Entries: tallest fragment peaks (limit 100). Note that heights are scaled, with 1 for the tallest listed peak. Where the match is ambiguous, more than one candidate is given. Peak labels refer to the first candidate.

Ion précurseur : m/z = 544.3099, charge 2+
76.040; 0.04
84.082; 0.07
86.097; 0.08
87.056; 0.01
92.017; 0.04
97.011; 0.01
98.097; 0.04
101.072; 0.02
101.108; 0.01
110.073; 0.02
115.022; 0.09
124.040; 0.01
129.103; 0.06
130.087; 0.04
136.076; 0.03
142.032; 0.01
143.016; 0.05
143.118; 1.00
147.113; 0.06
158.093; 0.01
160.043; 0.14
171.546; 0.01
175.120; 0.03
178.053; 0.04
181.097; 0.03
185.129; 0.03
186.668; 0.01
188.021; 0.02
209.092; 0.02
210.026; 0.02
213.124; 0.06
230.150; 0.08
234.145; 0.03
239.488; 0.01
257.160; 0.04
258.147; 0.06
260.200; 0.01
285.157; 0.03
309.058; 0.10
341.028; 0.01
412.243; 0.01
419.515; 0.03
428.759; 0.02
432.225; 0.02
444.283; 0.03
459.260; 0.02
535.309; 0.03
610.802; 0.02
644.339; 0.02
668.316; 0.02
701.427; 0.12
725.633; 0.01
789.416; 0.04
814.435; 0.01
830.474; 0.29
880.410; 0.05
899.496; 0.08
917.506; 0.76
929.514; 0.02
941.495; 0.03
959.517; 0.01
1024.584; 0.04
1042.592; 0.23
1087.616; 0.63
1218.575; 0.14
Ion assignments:
mz,ion
84.082,imm(K-NH3)
86.097,imm(L/I)
101.108,imm(K)
129.103,y(1)-H2O
130.087,y(1)-NH3
143.118,a(1)
147.113,y(1)
230.150,a(2)
234.145,y(2)
258.147,b(2)
444.283,y(4)
459.260,y(8)²⁺
535.309,prec-H2O²⁺
644.339,b(5)
701.427,y(6)
830.474,y(7)
899.496,y(8)-H2O
917.506,y(8)
1087.616,prec
Proposed peptides:
1) (cam)-ISETRPLSK 85%
Molecular formula: C46H82N14O16
Precursor error: +1.8 ppm
Explained intensity: 67%
Backbone bonds with an ion: 6 of 8
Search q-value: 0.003
Protein: Small ribosomal subunit protein uS17 (rpsQ, A0A1M5L8M4)
Residues: 64-72
Protein's organism: Flavobacterium johnsoniae
Precursor neutral mass: 1086.605 Da
Order taken from the database: T4-R5, P6-L7

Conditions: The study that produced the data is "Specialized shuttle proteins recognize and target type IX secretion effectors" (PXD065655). organism=Flavobacterium johnsoniae. Experimental condition: strain: CJ1827 (streptomycin-resistant derivative of ATCC 17061); material: cell lysate; medium: Casitone Yeast Extract (CYE); extract: anti-GFP co-immunoprecipitation after DSSO cross-linking. Proteolysis was carried out with trypsin. Instrument: Q Exactive Plus. Fragment peaks have been charge-reduced to 1+ wherever their charge could be determined.